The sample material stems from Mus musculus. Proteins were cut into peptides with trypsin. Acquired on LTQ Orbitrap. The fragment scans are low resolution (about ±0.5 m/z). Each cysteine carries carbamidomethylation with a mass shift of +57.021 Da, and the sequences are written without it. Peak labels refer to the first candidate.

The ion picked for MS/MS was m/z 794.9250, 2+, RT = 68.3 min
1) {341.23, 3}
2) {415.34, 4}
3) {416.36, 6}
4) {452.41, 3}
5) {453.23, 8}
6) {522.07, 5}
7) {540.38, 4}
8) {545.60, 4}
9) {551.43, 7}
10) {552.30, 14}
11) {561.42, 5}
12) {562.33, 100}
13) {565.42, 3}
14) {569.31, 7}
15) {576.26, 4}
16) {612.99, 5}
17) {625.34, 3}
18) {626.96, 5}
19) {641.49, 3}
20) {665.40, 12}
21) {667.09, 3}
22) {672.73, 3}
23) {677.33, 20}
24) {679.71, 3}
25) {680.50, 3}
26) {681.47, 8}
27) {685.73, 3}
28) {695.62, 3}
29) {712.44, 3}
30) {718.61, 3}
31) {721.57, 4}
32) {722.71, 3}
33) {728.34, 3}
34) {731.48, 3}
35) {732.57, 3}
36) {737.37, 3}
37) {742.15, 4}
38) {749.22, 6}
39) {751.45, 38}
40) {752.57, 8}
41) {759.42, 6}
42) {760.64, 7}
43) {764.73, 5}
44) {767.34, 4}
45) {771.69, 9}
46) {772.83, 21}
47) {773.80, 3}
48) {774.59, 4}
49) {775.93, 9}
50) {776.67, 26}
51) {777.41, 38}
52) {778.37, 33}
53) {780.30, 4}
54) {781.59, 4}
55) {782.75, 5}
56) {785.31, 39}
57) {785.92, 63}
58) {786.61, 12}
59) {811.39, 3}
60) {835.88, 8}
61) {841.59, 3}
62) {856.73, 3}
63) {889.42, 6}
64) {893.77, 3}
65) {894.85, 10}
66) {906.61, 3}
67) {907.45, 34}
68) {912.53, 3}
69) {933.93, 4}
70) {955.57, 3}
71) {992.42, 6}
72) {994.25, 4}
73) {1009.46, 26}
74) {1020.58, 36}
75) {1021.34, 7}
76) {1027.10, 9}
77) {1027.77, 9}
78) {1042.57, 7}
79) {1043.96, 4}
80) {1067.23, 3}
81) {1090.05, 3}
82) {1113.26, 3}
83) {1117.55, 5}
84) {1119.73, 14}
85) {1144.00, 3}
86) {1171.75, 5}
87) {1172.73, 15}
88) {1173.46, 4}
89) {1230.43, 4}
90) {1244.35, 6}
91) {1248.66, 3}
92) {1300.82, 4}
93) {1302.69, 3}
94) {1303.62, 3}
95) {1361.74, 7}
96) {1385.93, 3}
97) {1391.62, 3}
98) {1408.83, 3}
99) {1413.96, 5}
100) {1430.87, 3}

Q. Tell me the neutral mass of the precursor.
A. 1587.835 Da, where the mass equals 2 times (m/z − 1.00728).

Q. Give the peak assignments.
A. 562.33 y4; 677.33 y5; 778.37 y6; 907.45 y7; 1020.58 y8; 1119.73 y9; 1248.66 y10; 1361.74 y11; 341.23 b3; 569.31 b5; 811.39 b7; 912.53 b8; 1408.83 b12; 889.42 y7-H2O; 453.23 b4-NH3; 552.30 b5-NH3; 665.40 b6-NH3; 1009.46 b9-H2O; 1391.62 b12-NH3; 785.92 p-H2O²⁺

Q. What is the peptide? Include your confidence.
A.
1. QVIEVLETDPHFR(+6) - very strong, 99%

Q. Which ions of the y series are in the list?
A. y4, y5, y6, y7, y8, y9, y10 and y11.

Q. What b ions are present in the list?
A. b3, b5, b7, b8 and b12.